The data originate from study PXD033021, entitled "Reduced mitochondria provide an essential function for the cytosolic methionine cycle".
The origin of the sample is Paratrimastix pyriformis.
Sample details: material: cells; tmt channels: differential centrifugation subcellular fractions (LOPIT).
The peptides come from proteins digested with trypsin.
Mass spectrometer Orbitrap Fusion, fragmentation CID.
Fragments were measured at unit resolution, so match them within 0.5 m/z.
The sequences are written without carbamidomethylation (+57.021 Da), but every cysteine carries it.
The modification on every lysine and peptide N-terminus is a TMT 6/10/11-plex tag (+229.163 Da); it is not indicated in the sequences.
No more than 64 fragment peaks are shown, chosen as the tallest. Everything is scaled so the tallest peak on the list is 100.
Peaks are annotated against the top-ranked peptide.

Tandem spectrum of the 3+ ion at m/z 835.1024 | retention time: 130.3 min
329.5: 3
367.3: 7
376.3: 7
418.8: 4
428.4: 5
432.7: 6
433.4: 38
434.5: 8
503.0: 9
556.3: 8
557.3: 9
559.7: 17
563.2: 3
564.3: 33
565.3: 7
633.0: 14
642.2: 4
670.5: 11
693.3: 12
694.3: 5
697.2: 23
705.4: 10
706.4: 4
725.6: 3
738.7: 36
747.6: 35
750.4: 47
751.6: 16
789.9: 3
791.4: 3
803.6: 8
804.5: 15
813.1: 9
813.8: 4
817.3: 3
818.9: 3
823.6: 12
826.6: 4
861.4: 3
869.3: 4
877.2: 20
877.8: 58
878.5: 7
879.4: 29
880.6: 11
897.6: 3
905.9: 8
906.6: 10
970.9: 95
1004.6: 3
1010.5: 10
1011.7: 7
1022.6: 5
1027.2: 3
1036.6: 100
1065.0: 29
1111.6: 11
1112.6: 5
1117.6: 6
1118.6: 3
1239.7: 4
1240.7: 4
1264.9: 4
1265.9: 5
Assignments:
367.3	b1
376.3	y1
418.8	b5^2
433.4	y2
434.5	y2 13C
503.0	b7^2
556.3	y8^2
559.7	b8^2
564.3	y3
565.3	y3 13C
633.0	b9^2
693.3	y4
694.3	y4 13C
697.2	b10^2
705.4	b4
706.4	b4 13C
747.6	b11^2
750.4	y5
751.6	y5 13C
813.1	b12^2
861.4	y6-H2O
877.8	b13^2
879.4	y6
880.6	y6 13C
905.9	b14^2
970.9	b15^2
1004.6	b7
1010.5	y7
1011.7	y7 13C
1111.6	y8
1112.6	y8 13C
1117.6	b8
1118.6	b8 13C
1239.7	y9
1240.7	y9 13C
Peptide call: HPQIMPALFQTMEGEMGK [secure]
Elemental formula: C105[13C]8H181N25[15N]2O30S3
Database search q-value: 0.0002
Measured neutral mass: 2502.285 Da
Residues the ladder does not order: P2-I4, P6-A7